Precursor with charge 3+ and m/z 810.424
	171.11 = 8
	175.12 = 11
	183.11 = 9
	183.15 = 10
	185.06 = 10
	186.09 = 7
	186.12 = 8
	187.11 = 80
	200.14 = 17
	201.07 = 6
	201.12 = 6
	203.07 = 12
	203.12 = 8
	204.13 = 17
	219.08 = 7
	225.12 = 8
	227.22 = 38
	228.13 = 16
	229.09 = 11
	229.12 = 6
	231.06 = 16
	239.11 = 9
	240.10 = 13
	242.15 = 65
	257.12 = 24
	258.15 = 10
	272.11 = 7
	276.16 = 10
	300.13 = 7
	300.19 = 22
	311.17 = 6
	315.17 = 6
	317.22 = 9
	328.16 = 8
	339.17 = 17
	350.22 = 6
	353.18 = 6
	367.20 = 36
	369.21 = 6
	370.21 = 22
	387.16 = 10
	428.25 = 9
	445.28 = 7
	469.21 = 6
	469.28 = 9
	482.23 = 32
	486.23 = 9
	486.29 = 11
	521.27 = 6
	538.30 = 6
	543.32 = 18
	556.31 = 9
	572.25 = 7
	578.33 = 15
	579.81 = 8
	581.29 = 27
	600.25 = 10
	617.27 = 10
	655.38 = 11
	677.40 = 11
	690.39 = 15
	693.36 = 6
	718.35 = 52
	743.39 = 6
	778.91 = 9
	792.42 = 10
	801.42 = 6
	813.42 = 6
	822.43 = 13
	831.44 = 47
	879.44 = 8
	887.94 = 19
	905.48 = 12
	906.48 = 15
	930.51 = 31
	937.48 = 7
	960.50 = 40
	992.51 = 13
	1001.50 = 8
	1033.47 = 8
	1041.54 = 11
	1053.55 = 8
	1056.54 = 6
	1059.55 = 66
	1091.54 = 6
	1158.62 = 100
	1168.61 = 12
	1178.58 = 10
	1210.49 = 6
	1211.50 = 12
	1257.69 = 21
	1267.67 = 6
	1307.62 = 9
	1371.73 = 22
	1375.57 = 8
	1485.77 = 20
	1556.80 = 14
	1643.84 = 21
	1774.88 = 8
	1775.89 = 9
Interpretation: SVLQQVMSANNVVEVLHVDYGK
Probability correct: 99%
Lower-ranked matches: -
Molecular formula: C106H173N29O34S | Calculated mass: 2428.2420 Da | Cleavages seen: 19 of 21 | Neutral mass: 2428.250 Da | Order taken from the database: S1-V2, G21-K22
Marked peaks:
1158.62,y10
187.11,b2
1059.55,y9
242.15,internal-LQ
718.35,y6
831.44,y7
367.20,y3
482.23,y4
930.51,y8
581.29,y5
257.12,internal-QQ
1371.73,y12
300.19,b3
370.21,internal-LQQ
1643.84,y15
1257.69,y11
1485.77,y13
887.94,y16++
204.13,y2
200.14,internal-QV-CO
228.13,internal-QV
1556.80,y14
822.43,y15++
992.51,y18-H2O++
1041.54,y9-H2O
655.38,b6
229.09,internal-NN
387.16,internal-SANN
428.25,b4
1775.89,y16 M+1
778.91,y14++
469.28,internal-VLQQ
556.31,b5
328.16,internal-NNV
879.44,y16-NH3++
1001.50,y18++
186.12,y2-H2O
1774.88,y16
579.81,y10++
186.09,internal-AN
219.08,internal-MS
937.48,y17++
300.13,internal-ANN
743.39,y13++
1056.54,y19-H2O++
813.42,y7-H2O
521.27,y9-H2O++
538.30,b5-H2O
350.22,internal-VLH
201.07,internal-MS-H2O
229.12,internal-VE
201.12,internal-VE-CO
Probable second peptide in the scan: DDIEDEHLQDYFSQFGPIEK, 3+, precursor 809.03. Ions: b2 231.06, y2 276.16, y4 486.29, y5 543.32, y6 690.39, y8 905.48, b10 1210.49

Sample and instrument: Taxonomy: Danio rerio. Protease for the digest: trypsin. Fragmentation used: HCD.